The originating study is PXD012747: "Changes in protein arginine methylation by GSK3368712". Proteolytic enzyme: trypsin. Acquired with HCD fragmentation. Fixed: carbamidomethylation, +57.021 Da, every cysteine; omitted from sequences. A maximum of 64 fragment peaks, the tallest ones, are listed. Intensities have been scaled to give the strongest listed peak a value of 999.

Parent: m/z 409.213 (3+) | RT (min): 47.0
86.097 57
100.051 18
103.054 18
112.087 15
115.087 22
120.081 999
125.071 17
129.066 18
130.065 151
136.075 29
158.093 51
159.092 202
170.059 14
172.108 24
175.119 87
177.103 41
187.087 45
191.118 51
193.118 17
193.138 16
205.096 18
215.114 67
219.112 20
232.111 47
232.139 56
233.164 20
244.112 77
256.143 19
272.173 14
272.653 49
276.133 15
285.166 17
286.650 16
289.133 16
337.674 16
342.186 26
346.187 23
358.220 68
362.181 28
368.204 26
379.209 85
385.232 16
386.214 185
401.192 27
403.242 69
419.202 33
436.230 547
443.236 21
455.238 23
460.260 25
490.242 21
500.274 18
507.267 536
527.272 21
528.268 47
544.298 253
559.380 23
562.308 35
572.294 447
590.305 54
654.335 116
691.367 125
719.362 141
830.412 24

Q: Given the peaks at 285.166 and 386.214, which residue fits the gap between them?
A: Gap 101.048: threonine (T), residue mass 101.048.

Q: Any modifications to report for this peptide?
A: Yes, the peptide has methylation on R1.

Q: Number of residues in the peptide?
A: The peptide is 11 residues long.

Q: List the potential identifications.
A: R[Methyl]GGTWFAGFGR
Posterior probability: 0.99

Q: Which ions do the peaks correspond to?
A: imm. R-NH3 (112.087); imm. F (120.081); internal AG (129.066); y1-NH3 (158.093); imm. W (159.092); y1 (175.119); internal GF-CO (177.103); internal FA-CO (191.118); internal GF (205.096); y2-NH3 (215.114); internal FA (219.112); y2 (232.139); internal FAG (276.133); b3 (285.166); b5(2+) (286.650); a4 (358.220); y3-NH3 (362.181); b4-H2O (368.204); y3 (379.209); b4 (386.214); y4-NH3 (419.202); y4 (436.230); y5-NH3 (490.242); y5 (507.267); a5 (544.298); b5 (572.294); y6 (654.335); a6 (691.367); b6 (719.362)

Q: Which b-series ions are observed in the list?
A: b3, b4, b5 and b6.

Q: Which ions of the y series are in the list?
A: y1, y2, y3, y4, y5 and y6.

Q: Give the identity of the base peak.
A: The peak at m/z 120.081 is the ion imm. F, which here means the immonium ion of phenylalanine.

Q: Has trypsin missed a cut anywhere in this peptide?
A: Missed sites: 0.